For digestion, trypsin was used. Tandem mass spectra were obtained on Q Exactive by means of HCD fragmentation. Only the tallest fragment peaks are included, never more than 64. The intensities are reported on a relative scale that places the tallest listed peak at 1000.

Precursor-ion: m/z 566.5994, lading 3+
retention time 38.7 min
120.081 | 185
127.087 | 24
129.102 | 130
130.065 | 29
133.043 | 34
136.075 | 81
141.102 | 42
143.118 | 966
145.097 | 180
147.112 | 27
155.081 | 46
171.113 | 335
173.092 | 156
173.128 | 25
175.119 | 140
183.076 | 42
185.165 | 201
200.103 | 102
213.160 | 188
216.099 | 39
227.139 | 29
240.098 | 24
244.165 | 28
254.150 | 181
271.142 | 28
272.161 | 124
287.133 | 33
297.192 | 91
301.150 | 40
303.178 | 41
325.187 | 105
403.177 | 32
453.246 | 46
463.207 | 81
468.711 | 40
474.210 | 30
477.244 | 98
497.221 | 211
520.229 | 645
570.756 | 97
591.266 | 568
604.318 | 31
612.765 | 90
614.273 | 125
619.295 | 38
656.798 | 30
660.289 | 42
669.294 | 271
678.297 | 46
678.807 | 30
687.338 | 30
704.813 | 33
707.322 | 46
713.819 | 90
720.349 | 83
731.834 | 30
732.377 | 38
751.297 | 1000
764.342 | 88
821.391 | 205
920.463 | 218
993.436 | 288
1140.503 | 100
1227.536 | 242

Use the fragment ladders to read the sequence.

Precursor neutral mass is 1696.776 Da (m/z 566.5994, charge state 3+).

y series, reading in from the C-terminus, initial value water plus a proton (19.018):
y1 175.119: +156.101 = R
y2 303.178: +128.059 = Q
y3 463.207: +160.029 = C(+57.02)
y4 520.229: +57.022 = G
y5 591.266: +71.037 = A
y6 751.297: +160.031 = C(+57.02)
y? 993.436: +242.139 = a mass that would fit E + L/I, or K + N
y? 1140.503: +147.067 = F
y? 1227.536: +87.033 = S
The last y ion falls 470.25 short of MH+, which corresponds to an unresolved gap

b series, N-terminal end first, starting from the mass of a proton (1.007):
b2 171.113: +170.106 = a mass that would fit A + V, or G + L/I
b3 272.161: +101.048 = T

Given the precursor mass, the b ion at 272.161 and the y ion at 1227.536 break bonds that are 199.09 apart: a mass that would fit A + Q

Partial sequence: {170.106}T{199.09}SF{242.139}C[+57.0215]AGC[+57.0215]QR.

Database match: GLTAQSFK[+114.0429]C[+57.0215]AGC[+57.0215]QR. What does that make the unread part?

GL accounts for the 170.106 gap (calc. 170.106).
AQ accounts for the 199.09 gap (calc. 199.096).
K[+114.0429] accounts for the 242.139 gap (calc. 242.138).
Whole peptide: calculated 1696.777 Da, measured 1696.776.

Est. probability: 0.99
Peaks accounted for: 120.08 imm(F), 133.04 imm(C(cam)), 143.12 a2, 145.10 internal TA-CO, 155.08 internal TA-H2O, 171.11 b2, 173.09 internal TA, 175.12 y1, 200.10 internal AQ, 216.10 internal QS, 244.17 a3, 254.15 b3-H2O, 272.16 b3, 287.13 internal AQS, 301.15 internal TAQ, 303.18 y2, 325.19 b4-H2O, 403.18 internal K[+114.0429]C[+57.0215], 453.25 b5-H2O, 463.21 y3, 474.21 internal K[+114.0429]C[+57.0215]A, 477.24 internal SFK[+114.0429], 497.22 y7^2+, 520.23 y4, 570.76 y8^2+, 591.27 y5, 614.27 y9^2+, 669.29 y10-H2O^2+, 678.30 y10^2+, 704.81 y11-H2O^2+, 713.82 y11^2+, 751.30 y6, 764.34 y12^2+, 993.44 y7, 1140.50 y8, 1227.54 y9